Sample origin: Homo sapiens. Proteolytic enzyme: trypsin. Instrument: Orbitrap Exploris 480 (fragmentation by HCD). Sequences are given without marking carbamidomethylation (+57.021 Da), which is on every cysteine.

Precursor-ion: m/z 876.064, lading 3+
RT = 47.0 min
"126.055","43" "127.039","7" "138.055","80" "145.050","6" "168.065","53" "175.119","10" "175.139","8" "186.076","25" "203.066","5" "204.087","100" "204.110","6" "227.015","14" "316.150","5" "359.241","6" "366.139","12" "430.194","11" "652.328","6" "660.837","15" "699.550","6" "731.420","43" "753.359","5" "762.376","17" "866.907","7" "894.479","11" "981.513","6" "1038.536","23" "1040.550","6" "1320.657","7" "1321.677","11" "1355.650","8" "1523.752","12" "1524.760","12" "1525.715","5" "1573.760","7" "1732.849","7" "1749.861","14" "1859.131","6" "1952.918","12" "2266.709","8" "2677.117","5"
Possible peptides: {"SDLNPANGSYPFQALR, glycosylated (about 876 Da of glycan, composition uncertain)": "90%"}
Measured neutral mass: 2625.170 Da
Assignments:
| m/z | ion |
|---|---|
| 175.119 | y1 |
| 359.241 | y3 |
| 731.420 | y6 |
| 894.479 | y7 |
| 981.513 | y8 |
| 1038.536 | y9 |
| 1320.657 | y12 |
| 660.837 | y12++ |
| 203.066 | b2 |
| 316.150 | b3 |
| 430.194 | b4 |
| 652.328 | y12-NH3++ |
| 138.055 | HexNAc fragment |
| 168.065 | HexNAc-2H2O |
| 186.076 | HexNAc-H2O |
| 204.087 | HexNAc |
| 366.139 | HexHexNAc |
| 1749.861 | Y0 |
| 1952.918 | Y1 |